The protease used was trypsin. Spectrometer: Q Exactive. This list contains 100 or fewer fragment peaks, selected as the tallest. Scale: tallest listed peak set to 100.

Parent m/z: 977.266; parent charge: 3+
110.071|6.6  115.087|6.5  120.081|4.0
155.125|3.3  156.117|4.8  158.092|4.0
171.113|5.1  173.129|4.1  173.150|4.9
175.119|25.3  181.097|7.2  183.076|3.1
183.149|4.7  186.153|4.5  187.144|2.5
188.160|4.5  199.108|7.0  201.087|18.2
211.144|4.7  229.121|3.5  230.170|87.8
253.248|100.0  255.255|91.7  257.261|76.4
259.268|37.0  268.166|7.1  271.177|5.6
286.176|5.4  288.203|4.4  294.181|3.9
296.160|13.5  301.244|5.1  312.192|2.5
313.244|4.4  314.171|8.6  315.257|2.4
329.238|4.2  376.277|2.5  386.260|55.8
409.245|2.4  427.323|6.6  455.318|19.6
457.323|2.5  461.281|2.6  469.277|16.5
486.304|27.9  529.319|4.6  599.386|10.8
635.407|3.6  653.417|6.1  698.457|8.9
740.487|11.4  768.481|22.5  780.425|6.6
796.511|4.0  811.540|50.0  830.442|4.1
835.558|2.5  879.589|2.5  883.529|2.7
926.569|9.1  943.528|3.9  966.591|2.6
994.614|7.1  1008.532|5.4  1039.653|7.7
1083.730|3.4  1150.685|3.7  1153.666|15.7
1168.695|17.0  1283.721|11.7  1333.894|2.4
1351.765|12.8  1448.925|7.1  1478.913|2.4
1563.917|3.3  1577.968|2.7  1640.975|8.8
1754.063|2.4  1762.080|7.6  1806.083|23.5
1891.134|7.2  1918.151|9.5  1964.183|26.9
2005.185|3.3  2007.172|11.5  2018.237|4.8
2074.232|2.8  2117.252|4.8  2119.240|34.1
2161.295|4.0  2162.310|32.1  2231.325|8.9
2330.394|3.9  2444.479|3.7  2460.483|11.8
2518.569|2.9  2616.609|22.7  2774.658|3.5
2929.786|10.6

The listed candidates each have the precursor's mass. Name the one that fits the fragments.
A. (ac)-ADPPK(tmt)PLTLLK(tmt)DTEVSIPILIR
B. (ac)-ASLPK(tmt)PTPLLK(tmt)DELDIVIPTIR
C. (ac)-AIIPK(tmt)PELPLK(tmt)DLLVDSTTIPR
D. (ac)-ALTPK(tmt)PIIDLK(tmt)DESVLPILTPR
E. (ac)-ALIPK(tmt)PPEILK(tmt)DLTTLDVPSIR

B - (ac)-ASLPK(tmt)PTPLLK(tmt)DELDIVIPTIR. Matched b and y fragment ions: 6 for A, 23 for B, 4 for C, 5 for D and 3 for E.

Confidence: firm, 99%
Peak annotations:
| m/z | ion |
|---|---|
| 158.092 | y1-NH3+ |
| 175.119 | y1+ |
| 183.076 | b2-H2O+ |
| 201.087 | b2+ |
| 230.170 | tag ion |
| 271.177 | y2-NH3+ |
| 286.176 | a3+ |
| 288.203 | y2+ |
| 294.181 | internal TPL-H2O |
| 296.160 | b3-H2O+ |
| 312.192 | internal TPL |
| 314.171 | b3+ |
| 409.245 | internal PTPL |
| 469.277 | y4-NH3+ |
| 486.304 | y4+ |
| 599.386 | y5+ |
| 653.417 | internal PK(tmt)PT |
| 698.457 | y6+ |
| 740.487 | a5+ |
| 768.481 | b5+ |
| 796.511 | internal PLLK(tmt)D |
| 811.540 | y7+ |
| 879.589 | internal PTPLLK(tmt) |
| 926.569 | y8+ |
| 966.591 | b7+ |
| 1039.653 | y9+ |
| 1150.685 | y10-H2O+ |
| 1168.695 | y10+ |
| 1283.721 | y11+ |
| 1640.975 | y12+ |
| 1754.063 | y13+ |
| 1762.080 | b12+ |
| 1891.134 | b13+ |
| 1964.183 | y15+ |
| 2119.240 | b15+ |
| 2162.310 | y17+ |
| 2444.479 | b18+ |
| 2616.609 | y19+ |
| 2929.786 | precursor+ |